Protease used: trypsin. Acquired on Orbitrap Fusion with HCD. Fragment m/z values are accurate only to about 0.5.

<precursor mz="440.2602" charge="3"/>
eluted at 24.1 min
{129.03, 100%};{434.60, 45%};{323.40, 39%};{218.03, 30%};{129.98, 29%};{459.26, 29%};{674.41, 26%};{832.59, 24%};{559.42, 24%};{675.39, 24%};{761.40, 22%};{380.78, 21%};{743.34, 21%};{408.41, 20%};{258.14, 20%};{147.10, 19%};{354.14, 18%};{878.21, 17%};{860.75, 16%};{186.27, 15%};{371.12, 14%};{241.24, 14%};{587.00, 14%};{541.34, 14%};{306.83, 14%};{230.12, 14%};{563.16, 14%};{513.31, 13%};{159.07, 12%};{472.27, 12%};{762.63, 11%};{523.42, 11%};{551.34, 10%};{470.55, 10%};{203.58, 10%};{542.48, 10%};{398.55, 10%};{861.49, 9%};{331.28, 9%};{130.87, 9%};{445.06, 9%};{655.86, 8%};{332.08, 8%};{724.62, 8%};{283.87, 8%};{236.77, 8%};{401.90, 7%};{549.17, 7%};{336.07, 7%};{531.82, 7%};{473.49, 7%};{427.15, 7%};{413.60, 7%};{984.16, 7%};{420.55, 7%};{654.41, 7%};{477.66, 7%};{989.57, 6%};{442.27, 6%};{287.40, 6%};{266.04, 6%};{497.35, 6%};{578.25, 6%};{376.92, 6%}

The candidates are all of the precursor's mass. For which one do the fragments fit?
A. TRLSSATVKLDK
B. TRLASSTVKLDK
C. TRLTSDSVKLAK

Best fit: C
Matched b and y ions: 9 for A, 8 for B and 19 for C.

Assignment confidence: confident, 99%
Matched peaks:
| m/z | ion |
|---|---|
| 147.10 | y1 |
| 218.03 | y2 |
| 331.28 | y3 |
| 459.26 | y4 |
| 323.40 | y6(2+) |
| 380.78 | y7(2+) |
| 258.14 | b2 |
| 371.12 | b3 |
| 186.27 | b3(2+) |
| 472.27 | b4 |
| 236.77 | b4(2+) |
| 559.42 | b5 |
| 674.41 | b6 |
| 761.40 | b7 |
| 551.34 | b10(2+) |
| 587.00 | b11(2+) |
| 129.03 | y1-H2O |
| 442.27 | y4-NH3 |
| 354.14 | b3-NH3 |
| 230.12 | a2 or y4(2+) |
| 541.34 | b5-H2O or y5-NH3 |
| 743.34 | b7-H2O or y7-NH3 |
| 434.60 | precursor-H2O(3+) |